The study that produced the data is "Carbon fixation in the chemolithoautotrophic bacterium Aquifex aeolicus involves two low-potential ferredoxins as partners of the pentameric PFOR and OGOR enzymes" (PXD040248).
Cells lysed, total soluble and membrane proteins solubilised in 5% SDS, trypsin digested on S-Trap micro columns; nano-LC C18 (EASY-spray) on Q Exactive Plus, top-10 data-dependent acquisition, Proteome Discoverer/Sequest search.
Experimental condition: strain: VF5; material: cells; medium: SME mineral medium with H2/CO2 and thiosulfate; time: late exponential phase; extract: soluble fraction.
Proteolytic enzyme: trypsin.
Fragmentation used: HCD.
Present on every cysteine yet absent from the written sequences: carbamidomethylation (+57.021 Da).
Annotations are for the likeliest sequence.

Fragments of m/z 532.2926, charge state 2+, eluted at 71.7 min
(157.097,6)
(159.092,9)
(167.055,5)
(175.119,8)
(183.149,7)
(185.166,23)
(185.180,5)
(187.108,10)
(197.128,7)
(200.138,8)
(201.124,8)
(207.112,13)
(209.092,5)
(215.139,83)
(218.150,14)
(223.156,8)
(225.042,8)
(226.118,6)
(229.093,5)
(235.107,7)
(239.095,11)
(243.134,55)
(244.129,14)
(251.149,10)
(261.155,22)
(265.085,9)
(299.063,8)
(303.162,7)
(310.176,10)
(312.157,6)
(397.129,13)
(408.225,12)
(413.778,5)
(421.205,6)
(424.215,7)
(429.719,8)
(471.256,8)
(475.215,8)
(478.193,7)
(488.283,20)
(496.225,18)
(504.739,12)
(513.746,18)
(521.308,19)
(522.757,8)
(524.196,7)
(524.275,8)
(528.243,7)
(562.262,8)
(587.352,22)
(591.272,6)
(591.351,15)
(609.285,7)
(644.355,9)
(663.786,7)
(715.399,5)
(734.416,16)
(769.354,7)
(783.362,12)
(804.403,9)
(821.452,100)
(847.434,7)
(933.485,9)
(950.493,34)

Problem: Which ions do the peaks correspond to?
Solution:
y4: 488.28
y5 +V: 587.35
y6 +F: 734.42
y7 +S: 821.45
y8 +E: 950.49
b2 +IE: 243.13
y4-NH3: 471.26
b3-H2O: 312.16
a2: 215.14
SF-CO internal: 207.11
NN internal: 229.09
SF internal: 235.11

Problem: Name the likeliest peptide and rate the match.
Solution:
1) IESFVNNIK (prob. 98%)